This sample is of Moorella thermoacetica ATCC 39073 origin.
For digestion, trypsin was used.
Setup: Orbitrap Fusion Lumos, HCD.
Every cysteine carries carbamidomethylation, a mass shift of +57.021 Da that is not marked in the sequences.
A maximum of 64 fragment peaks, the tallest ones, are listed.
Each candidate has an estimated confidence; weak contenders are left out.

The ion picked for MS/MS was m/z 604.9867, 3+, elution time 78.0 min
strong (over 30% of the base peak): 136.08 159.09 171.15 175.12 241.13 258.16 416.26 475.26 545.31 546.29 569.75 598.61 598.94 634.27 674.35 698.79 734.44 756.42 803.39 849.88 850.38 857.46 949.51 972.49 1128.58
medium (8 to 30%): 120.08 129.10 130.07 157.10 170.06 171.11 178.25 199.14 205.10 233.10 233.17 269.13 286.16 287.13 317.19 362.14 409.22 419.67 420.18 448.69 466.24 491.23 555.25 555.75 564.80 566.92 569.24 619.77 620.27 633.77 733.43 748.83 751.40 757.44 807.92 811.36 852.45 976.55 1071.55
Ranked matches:
  WVATNLGVDTPLHFSR, 99%
Modifications: none
Chemical formula: C83H125N23O23
Theoretical neutral mass: 1811.9319 Da
Mass error: +3.5 ppm
Backbone bonds with an ion: 8 of 15
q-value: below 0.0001
Precursor neutral mass: 1811.938 Da
Order not shown by the fragments: W1-V2, A3-L6, P11-H13, F14-S15
Fragment annotation: 120.08: Imm-F, 159.09: Imm-W, 175.12: y1+, 258.16: a2+, 269.13: internal-ATN-H2O, 286.16: b2+, 287.13: internal-ATN, 409.22: y3+, 564.80: y10++, 756.42: y6+, 857.46: y7+, 972.49: y8+, 1071.55: y9+, 1128.58: y10+